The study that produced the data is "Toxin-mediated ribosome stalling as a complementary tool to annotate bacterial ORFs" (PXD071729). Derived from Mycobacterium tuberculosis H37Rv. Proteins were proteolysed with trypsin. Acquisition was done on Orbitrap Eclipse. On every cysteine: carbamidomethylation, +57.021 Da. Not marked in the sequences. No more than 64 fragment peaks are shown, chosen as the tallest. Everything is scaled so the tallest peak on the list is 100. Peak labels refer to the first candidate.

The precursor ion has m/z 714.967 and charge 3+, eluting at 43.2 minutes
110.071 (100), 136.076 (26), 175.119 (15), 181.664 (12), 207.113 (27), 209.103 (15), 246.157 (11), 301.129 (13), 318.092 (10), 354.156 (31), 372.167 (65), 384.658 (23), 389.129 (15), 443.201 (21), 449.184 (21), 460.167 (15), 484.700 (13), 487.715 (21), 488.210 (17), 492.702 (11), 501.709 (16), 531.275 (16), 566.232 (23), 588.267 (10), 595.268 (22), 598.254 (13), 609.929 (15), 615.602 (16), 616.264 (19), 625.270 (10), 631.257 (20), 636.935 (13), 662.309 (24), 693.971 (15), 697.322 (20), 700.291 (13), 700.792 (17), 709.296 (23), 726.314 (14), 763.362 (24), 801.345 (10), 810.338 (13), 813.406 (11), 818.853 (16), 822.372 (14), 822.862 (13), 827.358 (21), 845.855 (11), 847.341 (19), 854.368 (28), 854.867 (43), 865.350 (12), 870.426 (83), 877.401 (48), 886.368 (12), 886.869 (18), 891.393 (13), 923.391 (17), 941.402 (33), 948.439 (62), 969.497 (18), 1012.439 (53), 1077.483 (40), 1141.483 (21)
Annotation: y1 = 175.119; y2 = 246.157; y5 = 595.268; y6 = 726.314; y7 = 827.358; y8 = 941.402; y9 = 1012.439; y10 = 1141.483; y16 2+ = 886.368; y17 3+ = 636.935; b3 = 372.167; b4 = 443.201; b8 = 865.350; b9 2+ = 501.709; b10 2+ = 566.232; b13 2+ = 709.296; b15 2+ = 810.338; y5-CH4SO = 531.275; y6-CH4SO = 662.309; y7-CH4SO = 763.362; y8-CH4SO = 877.401; y8-H2O = 923.391; y9-CH4SO = 948.439; y10-CH4SO = 1077.483; y11-NH3 2+ = 631.257; y16-CH4SO 2+ = 854.368; b3-H2O = 354.156; b8-H2O = 847.341; b9-H2O 2+ = 492.702; b13-H2O 2+ = 700.291; a2 = 207.113; internal-HA = 209.103; internal-YH = 301.129; immonium H = 110.071; immonium Y = 136.076; b13-H2O 2+ isotope = 700.792; y16-CH4SO 2+ isotope = 854.867; y16 2+ isotope = 886.869
Possible identities:
* AYHAM(ox)SSTHEANTMAMM(ox)AR 0.50
* AYHAM(ox)SSTHEANTMAM(ox)MAR 0.45
Protein match: ESAT-6-like protein EsxH (esxH, P9WNK3)
Likely interfering peptide: ASDDAVGVPPACGGR (2+), giving b4 = 389.129; b5 = 460.167; y8 = 813.406; y9 = 870.426; y10 = 969.497